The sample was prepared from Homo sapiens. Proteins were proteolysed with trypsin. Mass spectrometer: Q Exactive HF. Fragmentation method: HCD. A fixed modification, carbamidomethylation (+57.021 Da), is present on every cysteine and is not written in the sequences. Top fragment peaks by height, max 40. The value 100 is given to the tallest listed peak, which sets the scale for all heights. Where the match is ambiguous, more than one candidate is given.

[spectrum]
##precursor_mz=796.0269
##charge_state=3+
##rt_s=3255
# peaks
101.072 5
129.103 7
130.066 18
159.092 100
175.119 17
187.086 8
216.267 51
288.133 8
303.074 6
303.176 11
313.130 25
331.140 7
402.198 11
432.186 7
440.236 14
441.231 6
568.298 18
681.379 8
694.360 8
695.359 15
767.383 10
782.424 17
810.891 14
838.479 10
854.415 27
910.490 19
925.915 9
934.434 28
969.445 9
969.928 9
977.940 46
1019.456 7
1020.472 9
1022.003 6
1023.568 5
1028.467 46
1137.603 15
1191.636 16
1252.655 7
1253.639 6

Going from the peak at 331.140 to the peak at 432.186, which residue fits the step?
The match is threonine (T): gap 101.046, residue mass 101.048.

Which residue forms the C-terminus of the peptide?
That is arginine (R).

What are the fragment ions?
{"175.12": "y1 +R", "303.18": "y2 +Q", "440.24": "y3 +H", "568.30": "y4 +Q", "681.38": "y5 +I", "782.42": "y6 +T", "910.49": "y7 +Q", "1023.57": "y8 +I", "1137.60": "y9 +N", "1252.66": "y10 +D", "695.36": "y11++ +H", "767.38": "y13++ +GS", "810.89": "y14++ +S", "854.42": "y15++ +S", "934.43": "y16++ +C", "977.94": "y17++ +S", "1028.47": "y18++ +T", "331.14": "b3 +GSW", "432.19": "b4 +T", "925.92": "y16-NH3++", "969.45": "y17-NH3++", "1019.46": "y18-H2O++", "313.13": "b3-H2O", "288.13": "internal WT", "101.07": "Q immonium", "159.09": "W immonium"}

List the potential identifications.
1) GSWTSCSSGSHDNIQTIQHQR (confidence 99%)

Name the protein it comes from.
Rap guanine nucleotide exchange factor 2 (RAPGEF2, Q9Y4G8), residues 1247 to 1267.

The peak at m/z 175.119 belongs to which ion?
Identity of m/z 175.119: y1 - the last residue (R), charge 1+.

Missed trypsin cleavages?
Zero.

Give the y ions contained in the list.
y1, y2, y3, y4, y5, y6, y7, y8, y9, y10, y11, y13, y14, y15, y16, y17 and y18.